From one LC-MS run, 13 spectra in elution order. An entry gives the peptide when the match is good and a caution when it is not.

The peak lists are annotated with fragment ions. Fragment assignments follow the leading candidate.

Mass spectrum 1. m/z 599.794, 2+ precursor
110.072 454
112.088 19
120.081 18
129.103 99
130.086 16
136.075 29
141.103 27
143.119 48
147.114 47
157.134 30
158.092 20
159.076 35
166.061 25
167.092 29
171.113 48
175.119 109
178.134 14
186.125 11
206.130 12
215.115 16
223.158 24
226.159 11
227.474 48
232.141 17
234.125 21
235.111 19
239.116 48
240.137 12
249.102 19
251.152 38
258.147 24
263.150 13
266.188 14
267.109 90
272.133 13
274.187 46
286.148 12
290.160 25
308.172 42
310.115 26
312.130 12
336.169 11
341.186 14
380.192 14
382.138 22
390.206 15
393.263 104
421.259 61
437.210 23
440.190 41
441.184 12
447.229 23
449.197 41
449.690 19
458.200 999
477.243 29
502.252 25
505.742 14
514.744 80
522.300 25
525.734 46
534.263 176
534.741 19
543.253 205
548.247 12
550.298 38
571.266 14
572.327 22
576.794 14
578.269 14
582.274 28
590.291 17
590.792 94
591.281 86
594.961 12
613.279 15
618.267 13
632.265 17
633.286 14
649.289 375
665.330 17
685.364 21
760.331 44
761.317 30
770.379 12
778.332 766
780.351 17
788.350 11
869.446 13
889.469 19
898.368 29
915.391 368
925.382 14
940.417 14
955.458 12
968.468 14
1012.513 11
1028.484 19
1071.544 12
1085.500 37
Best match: unidentified

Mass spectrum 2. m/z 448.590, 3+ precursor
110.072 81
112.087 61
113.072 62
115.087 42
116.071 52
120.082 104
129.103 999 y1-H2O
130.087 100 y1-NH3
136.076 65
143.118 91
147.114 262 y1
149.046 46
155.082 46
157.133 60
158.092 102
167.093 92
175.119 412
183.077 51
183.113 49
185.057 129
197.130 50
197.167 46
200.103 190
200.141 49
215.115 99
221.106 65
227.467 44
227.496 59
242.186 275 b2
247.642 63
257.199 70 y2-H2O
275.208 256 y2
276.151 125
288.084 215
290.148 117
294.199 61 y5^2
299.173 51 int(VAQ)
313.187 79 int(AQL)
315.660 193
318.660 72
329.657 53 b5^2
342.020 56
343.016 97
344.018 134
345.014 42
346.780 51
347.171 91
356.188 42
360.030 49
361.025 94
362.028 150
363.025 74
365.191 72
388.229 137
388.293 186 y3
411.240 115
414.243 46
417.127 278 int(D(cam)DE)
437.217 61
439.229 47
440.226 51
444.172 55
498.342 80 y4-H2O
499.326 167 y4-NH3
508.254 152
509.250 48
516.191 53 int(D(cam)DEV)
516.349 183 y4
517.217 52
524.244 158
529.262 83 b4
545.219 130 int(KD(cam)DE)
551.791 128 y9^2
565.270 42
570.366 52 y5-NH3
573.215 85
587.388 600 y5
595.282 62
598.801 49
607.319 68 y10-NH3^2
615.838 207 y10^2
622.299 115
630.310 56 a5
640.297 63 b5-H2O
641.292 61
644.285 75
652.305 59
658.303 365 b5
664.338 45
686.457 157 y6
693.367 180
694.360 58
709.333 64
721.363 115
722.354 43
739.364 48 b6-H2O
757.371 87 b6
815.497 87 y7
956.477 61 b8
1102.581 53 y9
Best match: LKD(cam)DEVAQLKK
Reliability: low, 45%
Competing matches: LKDD(cam)EVAQLKK [very low, 30%]
These differ only in where the modification sits.

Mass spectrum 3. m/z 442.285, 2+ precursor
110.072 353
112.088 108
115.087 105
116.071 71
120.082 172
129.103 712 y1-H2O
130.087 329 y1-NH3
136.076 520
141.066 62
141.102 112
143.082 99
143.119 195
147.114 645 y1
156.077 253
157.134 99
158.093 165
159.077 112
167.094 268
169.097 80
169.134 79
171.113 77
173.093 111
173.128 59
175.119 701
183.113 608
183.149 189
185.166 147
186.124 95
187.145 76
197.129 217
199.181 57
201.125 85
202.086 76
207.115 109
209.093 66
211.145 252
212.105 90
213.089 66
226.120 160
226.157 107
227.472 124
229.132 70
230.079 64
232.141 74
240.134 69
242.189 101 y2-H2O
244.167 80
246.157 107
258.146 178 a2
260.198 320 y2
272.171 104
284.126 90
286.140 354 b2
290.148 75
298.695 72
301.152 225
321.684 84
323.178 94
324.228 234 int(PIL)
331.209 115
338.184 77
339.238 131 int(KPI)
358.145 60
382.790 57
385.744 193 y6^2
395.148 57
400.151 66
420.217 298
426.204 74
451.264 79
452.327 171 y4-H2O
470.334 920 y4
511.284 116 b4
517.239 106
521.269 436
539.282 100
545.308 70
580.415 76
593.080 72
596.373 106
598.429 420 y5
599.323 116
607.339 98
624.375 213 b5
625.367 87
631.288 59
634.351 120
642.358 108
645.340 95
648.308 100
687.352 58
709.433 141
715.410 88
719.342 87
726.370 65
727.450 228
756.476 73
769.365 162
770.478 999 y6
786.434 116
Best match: ID(cam)KPILK
Reliability: moderate, 75%

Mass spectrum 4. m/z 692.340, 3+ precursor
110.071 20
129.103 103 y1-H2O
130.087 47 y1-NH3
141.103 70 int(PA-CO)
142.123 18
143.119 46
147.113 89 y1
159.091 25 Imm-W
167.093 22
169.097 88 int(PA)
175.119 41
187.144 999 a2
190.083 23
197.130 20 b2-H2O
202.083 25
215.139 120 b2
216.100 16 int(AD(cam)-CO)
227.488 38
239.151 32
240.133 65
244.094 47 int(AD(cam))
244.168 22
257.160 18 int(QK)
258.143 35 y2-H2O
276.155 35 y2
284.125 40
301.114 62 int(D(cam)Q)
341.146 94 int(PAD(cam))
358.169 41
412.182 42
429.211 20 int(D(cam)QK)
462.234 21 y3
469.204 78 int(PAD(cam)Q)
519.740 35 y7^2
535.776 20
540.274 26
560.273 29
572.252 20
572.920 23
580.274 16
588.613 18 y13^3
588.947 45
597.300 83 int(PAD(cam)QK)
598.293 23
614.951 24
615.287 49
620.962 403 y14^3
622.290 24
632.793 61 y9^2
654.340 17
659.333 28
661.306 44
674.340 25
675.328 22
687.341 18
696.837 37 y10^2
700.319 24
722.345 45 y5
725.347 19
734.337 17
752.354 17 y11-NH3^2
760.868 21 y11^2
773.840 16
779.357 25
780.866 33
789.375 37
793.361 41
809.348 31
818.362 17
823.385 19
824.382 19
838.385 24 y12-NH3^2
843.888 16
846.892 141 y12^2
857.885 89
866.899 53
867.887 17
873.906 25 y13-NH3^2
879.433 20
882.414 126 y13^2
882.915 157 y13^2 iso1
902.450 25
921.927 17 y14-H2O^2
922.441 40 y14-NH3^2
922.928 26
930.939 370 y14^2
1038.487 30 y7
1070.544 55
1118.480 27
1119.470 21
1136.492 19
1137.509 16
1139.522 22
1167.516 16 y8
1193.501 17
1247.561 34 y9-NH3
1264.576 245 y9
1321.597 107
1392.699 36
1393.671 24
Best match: TLPAD(cam)QKPEC(cam)RPYWEK
Reliability: moderate, 70%

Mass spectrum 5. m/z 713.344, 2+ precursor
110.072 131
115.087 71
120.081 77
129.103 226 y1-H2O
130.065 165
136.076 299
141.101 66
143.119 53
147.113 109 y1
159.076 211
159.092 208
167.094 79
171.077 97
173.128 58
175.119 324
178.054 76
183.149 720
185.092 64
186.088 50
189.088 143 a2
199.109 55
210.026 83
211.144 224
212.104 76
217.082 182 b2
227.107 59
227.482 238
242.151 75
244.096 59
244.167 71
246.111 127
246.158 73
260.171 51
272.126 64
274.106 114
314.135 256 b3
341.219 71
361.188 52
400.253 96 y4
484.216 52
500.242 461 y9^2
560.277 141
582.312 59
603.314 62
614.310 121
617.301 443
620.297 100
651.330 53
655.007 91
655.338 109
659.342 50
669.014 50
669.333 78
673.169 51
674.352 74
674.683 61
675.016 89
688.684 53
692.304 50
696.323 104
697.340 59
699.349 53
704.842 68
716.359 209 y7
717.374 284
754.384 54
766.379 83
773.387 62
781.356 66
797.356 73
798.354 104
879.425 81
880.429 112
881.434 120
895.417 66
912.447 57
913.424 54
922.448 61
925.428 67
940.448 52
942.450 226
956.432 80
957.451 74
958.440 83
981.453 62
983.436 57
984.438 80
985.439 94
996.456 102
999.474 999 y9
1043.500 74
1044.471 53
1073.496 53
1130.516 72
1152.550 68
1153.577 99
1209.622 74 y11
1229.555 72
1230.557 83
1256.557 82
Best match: SEPIPE(cam)SNDGPVK
Reliability: low, 60%
Competing matches: SEPIPESND(cam)GPVK [very low, 15%]
These differ only in where the modification sits.

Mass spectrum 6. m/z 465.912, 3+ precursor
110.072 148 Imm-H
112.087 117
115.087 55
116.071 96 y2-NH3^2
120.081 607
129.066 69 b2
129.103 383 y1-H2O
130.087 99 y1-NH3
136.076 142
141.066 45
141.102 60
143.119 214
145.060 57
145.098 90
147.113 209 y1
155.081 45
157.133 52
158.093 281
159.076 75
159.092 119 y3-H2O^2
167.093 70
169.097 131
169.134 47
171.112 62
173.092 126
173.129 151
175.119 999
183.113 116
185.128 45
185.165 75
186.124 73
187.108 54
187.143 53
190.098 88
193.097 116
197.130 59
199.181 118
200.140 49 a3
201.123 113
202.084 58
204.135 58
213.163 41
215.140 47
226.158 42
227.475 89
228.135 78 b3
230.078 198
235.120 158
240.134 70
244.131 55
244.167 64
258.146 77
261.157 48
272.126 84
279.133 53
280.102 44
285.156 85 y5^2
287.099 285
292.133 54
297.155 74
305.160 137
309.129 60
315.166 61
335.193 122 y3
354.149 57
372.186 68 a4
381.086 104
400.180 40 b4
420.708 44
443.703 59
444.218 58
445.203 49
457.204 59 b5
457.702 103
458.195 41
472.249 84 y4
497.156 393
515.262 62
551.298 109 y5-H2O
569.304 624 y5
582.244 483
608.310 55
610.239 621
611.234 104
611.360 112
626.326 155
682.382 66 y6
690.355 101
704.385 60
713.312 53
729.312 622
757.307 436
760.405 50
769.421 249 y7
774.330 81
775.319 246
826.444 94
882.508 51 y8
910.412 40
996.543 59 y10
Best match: GAVD(cam)GGLSIPHSTK
Reliability: moderate, 80%
Competing matches: (cam)-GAVDGGLSIPHSTK [very low, 10%]
These differ only in where the modification sits.

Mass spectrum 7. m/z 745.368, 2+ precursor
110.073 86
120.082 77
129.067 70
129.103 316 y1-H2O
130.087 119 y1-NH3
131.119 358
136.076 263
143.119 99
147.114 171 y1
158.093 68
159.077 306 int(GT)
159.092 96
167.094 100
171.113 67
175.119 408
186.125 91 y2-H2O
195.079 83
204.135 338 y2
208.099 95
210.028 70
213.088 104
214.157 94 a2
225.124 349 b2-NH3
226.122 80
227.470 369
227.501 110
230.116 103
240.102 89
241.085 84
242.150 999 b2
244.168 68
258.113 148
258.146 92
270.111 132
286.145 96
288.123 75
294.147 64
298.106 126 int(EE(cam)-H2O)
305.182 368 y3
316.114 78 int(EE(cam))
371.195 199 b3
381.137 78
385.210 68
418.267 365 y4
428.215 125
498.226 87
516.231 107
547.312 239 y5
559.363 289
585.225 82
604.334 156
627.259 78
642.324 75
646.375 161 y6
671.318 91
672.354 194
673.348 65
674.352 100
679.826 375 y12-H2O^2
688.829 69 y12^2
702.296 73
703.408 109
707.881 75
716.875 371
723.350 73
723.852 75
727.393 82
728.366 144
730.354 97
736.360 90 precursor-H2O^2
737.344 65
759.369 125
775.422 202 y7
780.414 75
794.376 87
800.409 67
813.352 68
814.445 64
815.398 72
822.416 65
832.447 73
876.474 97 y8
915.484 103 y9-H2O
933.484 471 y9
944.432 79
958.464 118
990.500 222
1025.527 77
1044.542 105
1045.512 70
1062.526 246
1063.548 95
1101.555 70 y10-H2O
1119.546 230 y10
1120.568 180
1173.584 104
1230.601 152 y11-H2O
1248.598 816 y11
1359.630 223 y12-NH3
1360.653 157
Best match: IQEE(cam)GTEVELTGK
Reliability: low, 45%
Competing matches: IQE(cam)EGTEVELTGK [very low, 25%]
These differ only in where the modification sits.

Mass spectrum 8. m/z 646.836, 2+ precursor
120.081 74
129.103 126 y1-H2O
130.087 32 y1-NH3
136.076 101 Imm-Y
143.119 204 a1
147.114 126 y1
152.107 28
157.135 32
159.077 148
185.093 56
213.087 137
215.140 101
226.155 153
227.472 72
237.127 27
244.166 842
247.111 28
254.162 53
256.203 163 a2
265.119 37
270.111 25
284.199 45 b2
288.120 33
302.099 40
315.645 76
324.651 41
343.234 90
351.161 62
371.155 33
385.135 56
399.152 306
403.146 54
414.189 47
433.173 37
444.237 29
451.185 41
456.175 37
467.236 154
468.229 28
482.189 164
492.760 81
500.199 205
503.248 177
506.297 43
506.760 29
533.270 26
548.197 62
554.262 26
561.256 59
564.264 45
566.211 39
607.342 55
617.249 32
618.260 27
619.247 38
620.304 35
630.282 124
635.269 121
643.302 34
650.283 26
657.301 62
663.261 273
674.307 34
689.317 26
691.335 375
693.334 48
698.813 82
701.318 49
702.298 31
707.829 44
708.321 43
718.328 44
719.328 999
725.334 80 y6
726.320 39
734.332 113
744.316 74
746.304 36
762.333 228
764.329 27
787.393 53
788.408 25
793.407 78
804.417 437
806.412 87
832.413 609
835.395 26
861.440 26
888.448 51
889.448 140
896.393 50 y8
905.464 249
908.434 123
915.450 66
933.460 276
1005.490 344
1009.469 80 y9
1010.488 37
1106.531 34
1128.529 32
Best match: (cam)-ILIGNPGC(cam)TYK
Reliability: very low, 35%

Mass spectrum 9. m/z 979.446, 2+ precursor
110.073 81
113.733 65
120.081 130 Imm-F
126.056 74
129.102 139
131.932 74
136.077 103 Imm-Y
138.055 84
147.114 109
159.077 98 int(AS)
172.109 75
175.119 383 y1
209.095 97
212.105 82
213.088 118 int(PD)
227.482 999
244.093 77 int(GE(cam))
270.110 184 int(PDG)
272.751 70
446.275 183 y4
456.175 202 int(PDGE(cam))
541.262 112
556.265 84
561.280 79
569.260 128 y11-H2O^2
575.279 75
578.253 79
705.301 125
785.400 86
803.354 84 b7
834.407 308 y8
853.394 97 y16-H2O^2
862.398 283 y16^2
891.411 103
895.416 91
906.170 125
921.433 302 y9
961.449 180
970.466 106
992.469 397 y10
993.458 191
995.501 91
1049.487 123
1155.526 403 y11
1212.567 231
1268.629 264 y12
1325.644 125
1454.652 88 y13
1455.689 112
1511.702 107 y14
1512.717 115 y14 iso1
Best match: FSPDGE(cam)LYASGSEDGTLR
Reliability: low, 60%
Competing matches: FSPD(cam)GELYASGSEDGTLR [very low, 5%]
These differ only in where the modification sits.

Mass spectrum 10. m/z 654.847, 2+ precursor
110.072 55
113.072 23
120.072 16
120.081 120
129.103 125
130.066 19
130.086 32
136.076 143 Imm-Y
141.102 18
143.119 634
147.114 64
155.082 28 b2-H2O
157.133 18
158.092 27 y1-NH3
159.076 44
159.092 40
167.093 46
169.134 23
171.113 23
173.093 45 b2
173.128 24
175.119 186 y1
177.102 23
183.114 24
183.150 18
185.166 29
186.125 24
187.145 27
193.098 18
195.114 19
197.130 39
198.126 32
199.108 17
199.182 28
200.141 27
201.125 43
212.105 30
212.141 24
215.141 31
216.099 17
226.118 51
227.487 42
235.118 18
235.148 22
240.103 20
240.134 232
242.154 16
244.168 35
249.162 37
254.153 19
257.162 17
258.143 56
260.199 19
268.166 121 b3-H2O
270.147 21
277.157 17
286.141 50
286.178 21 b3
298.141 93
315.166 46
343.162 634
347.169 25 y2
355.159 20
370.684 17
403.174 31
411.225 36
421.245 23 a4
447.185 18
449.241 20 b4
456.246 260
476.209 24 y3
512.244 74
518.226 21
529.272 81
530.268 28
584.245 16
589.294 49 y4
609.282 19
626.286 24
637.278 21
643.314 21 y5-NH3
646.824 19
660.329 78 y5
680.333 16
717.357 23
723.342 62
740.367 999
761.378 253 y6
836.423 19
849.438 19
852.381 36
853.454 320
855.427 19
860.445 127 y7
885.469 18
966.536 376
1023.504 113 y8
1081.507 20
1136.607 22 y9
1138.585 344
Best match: ATLYVTAIED(cam)R
Reliability: moderate, 70%

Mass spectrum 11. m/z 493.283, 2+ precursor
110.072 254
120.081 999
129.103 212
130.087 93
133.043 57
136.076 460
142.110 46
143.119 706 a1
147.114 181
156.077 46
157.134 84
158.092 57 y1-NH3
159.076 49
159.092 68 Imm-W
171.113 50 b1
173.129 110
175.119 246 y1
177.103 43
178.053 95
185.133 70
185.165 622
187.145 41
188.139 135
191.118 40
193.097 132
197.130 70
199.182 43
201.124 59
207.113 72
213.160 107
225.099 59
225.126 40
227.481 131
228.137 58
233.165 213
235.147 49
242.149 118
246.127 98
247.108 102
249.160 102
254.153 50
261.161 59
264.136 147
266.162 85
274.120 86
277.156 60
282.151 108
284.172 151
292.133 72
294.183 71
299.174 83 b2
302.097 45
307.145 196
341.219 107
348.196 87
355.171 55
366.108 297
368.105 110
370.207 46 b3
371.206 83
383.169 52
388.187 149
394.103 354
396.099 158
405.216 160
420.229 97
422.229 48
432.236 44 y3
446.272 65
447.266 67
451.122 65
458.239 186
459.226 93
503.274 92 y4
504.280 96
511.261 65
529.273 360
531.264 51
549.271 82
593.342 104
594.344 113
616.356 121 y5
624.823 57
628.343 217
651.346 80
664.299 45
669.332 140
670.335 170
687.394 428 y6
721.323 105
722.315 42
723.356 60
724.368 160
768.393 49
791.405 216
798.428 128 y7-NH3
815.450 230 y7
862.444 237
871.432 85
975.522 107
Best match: (cam)-IQAIAWAR
Reliability: moderate, 75%

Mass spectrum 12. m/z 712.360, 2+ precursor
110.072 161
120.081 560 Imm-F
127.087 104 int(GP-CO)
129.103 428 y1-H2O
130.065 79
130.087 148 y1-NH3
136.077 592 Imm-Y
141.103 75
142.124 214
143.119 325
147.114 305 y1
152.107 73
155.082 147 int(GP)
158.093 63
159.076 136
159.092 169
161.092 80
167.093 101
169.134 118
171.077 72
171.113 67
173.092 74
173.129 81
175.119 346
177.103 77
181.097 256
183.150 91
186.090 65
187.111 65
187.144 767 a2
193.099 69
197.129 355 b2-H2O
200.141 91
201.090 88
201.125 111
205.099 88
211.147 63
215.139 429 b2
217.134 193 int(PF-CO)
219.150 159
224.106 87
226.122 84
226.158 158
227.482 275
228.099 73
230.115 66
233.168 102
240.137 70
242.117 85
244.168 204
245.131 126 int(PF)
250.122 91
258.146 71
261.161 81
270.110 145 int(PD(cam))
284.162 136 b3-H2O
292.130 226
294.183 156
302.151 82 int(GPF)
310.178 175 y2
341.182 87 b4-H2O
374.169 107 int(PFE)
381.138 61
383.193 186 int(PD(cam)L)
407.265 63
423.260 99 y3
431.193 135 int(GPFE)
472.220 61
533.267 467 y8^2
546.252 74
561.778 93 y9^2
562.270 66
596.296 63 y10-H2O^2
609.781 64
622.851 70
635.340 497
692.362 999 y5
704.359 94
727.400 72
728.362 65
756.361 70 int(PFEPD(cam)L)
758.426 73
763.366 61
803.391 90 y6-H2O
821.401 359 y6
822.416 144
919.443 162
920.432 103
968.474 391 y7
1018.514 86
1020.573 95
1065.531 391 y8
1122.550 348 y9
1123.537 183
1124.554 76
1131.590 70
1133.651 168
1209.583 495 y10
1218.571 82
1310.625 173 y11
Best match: ITSGPFEPD(cam)LYK
Reliability: low, 45%
Competing matches: ITSGPFE(cam)PDLYK [very low, 25%]
These differ only in where the modification sits.

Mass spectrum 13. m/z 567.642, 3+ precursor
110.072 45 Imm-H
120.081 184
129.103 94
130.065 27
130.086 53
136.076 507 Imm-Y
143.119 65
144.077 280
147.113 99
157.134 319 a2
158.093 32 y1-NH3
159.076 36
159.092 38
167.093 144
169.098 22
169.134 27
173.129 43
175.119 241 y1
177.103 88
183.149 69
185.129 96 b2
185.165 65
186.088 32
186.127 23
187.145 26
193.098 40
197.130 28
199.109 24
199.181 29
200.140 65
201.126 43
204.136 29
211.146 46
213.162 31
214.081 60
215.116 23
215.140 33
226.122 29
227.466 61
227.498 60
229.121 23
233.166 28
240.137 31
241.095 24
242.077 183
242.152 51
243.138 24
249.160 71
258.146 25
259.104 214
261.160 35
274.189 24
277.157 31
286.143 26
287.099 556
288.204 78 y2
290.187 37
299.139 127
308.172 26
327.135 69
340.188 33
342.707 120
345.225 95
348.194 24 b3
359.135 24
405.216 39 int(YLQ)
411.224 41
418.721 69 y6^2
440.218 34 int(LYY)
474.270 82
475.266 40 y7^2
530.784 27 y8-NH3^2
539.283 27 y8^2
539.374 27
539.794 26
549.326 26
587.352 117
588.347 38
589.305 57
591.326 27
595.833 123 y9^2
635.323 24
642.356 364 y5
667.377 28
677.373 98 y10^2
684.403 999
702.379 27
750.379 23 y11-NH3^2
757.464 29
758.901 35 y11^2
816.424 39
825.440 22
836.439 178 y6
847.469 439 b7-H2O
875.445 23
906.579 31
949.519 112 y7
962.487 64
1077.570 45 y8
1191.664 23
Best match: ALYYLQIH(cam)PQELR
Reliability: moderate, 70%

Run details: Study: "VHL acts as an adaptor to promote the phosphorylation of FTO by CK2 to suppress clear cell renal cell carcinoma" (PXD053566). Material from Homo sapiens was analysed. Proteolytic enzyme: trypsin. Measured on Q Exactive HF (HCD).